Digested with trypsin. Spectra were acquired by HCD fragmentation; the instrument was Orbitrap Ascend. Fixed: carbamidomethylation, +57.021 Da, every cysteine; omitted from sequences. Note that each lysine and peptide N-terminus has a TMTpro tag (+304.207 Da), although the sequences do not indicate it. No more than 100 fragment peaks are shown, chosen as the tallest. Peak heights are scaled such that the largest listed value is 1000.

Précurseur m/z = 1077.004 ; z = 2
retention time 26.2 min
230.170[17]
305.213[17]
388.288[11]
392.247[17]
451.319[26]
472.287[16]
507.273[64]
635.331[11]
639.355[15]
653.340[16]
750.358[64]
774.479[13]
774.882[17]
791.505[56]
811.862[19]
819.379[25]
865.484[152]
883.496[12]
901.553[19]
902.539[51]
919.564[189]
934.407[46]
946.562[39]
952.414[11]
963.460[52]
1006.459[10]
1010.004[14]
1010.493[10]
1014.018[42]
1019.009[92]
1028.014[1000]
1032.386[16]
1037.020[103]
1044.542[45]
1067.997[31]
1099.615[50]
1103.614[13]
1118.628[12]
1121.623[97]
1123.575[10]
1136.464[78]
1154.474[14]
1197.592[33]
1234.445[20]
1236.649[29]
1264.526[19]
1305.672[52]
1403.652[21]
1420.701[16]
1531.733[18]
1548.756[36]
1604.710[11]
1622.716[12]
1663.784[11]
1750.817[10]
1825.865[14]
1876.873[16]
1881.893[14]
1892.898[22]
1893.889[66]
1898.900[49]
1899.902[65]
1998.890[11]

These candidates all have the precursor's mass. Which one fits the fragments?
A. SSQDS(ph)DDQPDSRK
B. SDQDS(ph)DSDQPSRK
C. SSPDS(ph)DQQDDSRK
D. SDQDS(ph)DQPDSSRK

B, which is SDQDS(ph)DSDQPSRK. Ion matches (b and y): 2 for A, 12 for B, 2 for C and 9 for D.

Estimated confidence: high, 99%
Fragment matches: 1028.014 = p-H3PO4^2 | 919.564 = y5 | 1121.623 = y7 | 1136.464 = b8-H3PO4 | 750.358 = b4 | 507.273 = b2 | 791.505 = y4 | 1305.672 = y9-H3PO4 | 902.539 = y5-NH3 | 934.407 = b6-H3PO4 | 1548.756 = y11-H3PO4 | 1067.997 = p-H2O^2 | 1236.649 = y8 | 451.319 = y1 | 819.379 = b5-H3PO4 | 1403.652 = y9 | 1234.445 = b8 | 901.553 = y5-H2O | 1264.526 = b9-H3PO4 | 774.882 = y11-H3PO4^2 | 305.213 = tag ion | 392.247 = b1 | 1032.386 = b6 | 653.340 = y9-H3PO4^2 | 1420.701 = y10-H3PO4 | 1103.614 = y7-H2O | 774.479 = y4-NH3 | 1663.784 = y12-H3PO4 | 1604.710 = b12-H3PO4 | 635.331 = b3